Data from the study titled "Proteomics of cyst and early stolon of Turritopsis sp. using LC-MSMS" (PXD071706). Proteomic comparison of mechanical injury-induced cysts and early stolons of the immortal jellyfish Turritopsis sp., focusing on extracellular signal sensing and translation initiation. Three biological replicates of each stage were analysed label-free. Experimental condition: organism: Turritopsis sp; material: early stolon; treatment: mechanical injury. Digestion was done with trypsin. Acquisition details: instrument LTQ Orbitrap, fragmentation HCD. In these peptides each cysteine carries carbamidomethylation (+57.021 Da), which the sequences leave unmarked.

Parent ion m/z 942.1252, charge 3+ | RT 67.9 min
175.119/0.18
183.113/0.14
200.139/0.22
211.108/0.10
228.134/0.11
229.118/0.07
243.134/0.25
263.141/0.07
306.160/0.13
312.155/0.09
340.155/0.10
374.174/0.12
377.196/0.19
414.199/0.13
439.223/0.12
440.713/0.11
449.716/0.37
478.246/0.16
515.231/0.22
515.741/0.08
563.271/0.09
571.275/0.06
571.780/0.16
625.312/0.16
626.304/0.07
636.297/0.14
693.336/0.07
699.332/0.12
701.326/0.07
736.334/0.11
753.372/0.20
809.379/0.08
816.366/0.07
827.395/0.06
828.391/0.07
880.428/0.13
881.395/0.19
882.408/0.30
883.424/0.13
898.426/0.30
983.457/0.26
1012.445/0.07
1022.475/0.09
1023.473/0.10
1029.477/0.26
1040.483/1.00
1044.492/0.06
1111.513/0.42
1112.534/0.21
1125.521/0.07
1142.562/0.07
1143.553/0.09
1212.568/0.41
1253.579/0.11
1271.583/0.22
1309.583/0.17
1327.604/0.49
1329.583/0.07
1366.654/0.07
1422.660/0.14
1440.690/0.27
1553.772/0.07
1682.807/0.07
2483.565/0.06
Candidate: QVEVDGAQAMLEILDTAGTEQFTAMR
Est. probability: 0.99
Matched intensity: 75%
Backbone bonds with an ion: 21 of 25
Marked peaks:
175.12,y(1)
200.14,a(2)
211.11,b(2)-NH3
228.13,b(2)
229.12,int. VE
243.13,int. LE
306.16,y(2)
340.16,b(3)-NH3
374.17,int. MLE
377.20,y(3)
439.22,b(4)-NH3
478.25,y(4)
571.28,b(5)
625.31,y(5)
699.33,b(7)
736.33,y(6)-NH3
753.37,y(6)
809.38,b(8)-H2O
827.40,b(8)
880.43,b(9)-H2O
881.40,b(9)-NH3
882.41,y(7)
898.43,b(9)
983.46,y(8)
1012.45,b(10)-NH3
1022.48,y(9)-H2O
1023.47,y(9)-NH3
1029.48,b(10)
1040.48,y(9)
1111.51,y(10)
1125.52,b(11)-NH3
1142.56,b(11)
1212.57,y(11)
1253.58,b(12)-H2O
1271.58,b(12)
1309.58,y(12)-H2O
1327.60,y(12)
1366.65,b(13)-H2O
1422.66,y(13)-H2O
1440.69,y(13)
1553.77,y(14)
1682.81,y(15)